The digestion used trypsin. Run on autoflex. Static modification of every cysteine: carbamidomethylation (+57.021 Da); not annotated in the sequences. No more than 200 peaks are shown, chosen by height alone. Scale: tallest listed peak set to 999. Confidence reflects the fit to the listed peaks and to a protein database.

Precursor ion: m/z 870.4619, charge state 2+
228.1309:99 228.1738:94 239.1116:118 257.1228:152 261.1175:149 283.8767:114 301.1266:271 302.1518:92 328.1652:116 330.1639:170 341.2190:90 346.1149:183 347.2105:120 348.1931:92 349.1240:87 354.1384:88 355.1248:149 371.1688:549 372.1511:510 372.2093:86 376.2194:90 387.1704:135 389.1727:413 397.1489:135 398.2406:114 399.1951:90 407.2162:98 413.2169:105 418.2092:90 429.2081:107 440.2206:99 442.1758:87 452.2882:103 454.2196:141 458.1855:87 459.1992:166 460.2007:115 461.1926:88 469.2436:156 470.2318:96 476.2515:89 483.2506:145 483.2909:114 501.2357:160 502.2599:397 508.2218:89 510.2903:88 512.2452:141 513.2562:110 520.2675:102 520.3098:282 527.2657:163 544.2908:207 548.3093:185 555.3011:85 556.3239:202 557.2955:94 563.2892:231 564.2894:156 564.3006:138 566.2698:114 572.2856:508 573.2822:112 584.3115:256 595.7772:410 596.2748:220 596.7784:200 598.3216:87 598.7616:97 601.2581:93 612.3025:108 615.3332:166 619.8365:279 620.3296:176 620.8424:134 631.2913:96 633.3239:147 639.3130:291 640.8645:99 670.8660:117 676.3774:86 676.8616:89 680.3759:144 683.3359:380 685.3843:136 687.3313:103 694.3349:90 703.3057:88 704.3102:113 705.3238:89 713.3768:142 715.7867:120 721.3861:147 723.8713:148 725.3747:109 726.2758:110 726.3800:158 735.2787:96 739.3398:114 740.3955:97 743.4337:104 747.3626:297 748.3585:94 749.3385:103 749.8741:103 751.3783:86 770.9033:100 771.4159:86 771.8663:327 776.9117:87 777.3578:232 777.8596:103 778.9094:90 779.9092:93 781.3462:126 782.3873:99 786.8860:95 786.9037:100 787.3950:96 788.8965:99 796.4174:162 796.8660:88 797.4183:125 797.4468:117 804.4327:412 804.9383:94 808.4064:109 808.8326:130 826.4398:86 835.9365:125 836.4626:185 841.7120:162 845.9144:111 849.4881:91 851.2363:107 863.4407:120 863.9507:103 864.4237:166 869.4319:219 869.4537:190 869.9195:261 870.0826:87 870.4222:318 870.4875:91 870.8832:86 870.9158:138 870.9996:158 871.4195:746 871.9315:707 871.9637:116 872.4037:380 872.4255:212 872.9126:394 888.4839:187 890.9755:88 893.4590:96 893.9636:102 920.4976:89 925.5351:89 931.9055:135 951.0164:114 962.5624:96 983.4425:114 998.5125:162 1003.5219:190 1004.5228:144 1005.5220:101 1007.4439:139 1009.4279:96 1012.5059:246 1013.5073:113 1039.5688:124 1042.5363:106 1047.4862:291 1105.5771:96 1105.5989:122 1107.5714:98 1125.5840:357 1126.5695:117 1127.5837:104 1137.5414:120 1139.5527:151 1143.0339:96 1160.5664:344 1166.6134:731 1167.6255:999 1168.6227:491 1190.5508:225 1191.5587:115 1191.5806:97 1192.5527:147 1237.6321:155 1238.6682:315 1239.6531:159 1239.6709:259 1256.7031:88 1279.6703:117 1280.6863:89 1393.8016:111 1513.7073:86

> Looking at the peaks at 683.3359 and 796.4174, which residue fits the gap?
A difference of 113.0815 is observed; it matches leucine or isoleucine (L/I), residue mass 113.0841.

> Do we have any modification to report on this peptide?
No modification to report.

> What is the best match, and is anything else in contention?
APVNTAELTDLLIQQN (confident)

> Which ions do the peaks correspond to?
y(2) = 261.1175 | y(3)-H2O = 371.1688 | y(3)-NH3 = 372.1511 | y(3) = 389.1727 | b(5) = 483.2506 | y(4) = 502.2599 | y(5)-NH3 = 598.3216 | y(5) = 615.3332 | b(7) = 683.3359 | b(8) = 796.4174 | b(8) iso1 = 797.4183 | y(7)-NH3 = 826.4398 | b(10) = 1012.5059 | b(10) iso1 = 1013.5073 | y(9)-H2O = 1039.5688 | b(11)-H2O = 1107.5714 | b(11) = 1125.5840 | b(12) = 1238.6682 | y(11)-H2O = 1239.6531 | b(12) iso1 = 1239.6709

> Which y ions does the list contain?
y2, y3, y4 and y5.

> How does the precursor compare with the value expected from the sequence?
Taking 870.4623 as the calculated m/z, the error equals -0.5 ppm.

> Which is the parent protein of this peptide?
BRCA2 and CDKN1A-interacting protein (BCCIP, Q9P287), residues 85 to 100.